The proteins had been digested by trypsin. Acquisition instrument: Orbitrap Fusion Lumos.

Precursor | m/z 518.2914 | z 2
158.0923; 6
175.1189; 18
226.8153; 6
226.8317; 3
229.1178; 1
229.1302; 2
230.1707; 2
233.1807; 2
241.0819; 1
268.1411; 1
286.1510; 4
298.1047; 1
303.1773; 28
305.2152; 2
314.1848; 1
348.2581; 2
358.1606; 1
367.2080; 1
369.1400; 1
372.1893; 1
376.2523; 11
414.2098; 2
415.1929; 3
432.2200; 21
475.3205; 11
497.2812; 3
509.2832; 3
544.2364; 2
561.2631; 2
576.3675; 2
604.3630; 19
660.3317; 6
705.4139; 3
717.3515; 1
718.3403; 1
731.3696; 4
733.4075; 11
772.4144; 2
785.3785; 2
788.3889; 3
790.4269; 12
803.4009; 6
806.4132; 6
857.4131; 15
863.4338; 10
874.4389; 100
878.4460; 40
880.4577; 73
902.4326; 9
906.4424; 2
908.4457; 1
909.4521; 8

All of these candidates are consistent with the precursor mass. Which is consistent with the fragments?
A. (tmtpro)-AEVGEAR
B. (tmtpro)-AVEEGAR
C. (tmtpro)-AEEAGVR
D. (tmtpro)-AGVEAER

B = (tmtpro)-AVEEGAR.

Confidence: confident
Annotation: [(158.0923, "y1-NH3"), (175.1189, "y1"), (229.1302, "y2-NH3"), (286.1510, "y3-NH3"), (303.1773, "y3"), (305.2152, "tag ion"), (348.2581, "a1"), (358.1606, "internal VEE"), (376.2523, "b1"), (414.2098, "y4-H2O"), (415.1929, "y4-NH3"), (432.2200, "y4"), (475.3205, "b2"), (509.2832, "parent-H2O^2"), (544.2364, "y5-NH3"), (561.2631, "y5"), (576.3675, "a3"), (604.3630, "b3"), (660.3317, "y6"), (705.4139, "a4"), (733.4075, "b4"), (772.4144, "b5-H2O"), (790.4269, "b5")]